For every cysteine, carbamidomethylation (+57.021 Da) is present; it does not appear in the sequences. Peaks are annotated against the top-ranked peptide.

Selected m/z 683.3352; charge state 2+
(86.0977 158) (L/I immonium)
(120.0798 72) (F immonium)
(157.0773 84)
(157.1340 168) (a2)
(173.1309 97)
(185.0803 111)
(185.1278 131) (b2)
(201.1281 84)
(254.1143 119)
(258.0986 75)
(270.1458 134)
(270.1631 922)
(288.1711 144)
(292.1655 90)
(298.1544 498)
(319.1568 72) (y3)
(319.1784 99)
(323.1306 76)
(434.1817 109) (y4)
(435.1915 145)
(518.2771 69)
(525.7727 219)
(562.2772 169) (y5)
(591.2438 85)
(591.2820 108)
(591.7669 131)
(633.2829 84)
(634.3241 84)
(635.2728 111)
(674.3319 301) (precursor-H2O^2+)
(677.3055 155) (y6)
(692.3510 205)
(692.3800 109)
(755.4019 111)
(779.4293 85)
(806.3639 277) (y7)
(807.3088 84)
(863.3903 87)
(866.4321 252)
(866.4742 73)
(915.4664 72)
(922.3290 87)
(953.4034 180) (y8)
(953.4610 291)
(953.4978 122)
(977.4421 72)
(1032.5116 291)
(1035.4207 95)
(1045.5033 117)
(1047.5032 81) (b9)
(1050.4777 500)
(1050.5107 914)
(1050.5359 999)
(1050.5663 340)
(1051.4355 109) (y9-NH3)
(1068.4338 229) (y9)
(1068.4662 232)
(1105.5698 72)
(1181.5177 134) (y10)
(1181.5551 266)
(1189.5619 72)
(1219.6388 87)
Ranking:
1. ALLDFEDKDGDK - 90%
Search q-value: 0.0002
Residues whose order the peaks leave open: A1-L2, G10-K12

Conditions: The origin of the sample is Homo sapiens. Enzyme used for proteolysis: trypsin. Tandem mass spectra were obtained on TripleTOF 5600.